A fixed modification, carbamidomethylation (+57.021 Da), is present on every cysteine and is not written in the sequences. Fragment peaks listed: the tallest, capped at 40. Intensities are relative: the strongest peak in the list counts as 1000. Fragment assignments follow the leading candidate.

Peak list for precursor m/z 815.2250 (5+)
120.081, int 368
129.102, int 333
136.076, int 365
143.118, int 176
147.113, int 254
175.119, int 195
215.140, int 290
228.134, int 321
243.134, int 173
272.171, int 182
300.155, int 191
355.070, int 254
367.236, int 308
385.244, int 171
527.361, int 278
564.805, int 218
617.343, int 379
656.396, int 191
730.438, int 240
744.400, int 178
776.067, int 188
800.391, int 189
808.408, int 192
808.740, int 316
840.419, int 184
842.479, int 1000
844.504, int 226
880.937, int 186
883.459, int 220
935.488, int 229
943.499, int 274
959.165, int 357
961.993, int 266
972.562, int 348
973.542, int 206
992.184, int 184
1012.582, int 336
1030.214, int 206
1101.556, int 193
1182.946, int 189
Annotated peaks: 147.113 (y1) | 228.134 (b2) | 129.102 (y1-H2O) | 120.081 (imm. F) | 136.076 (imm. Y)
Match: VQGGALEDSQLVAGVAFKKTFSYAGFEMQPKKYHNPK selected as M+1, possible, 55%
Measured neutral mass: 4071.089 Da (M+1 peak)

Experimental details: The specimen is from Homo sapiens. Protein cleavage by trypsin. Which fragmentation method? HCD.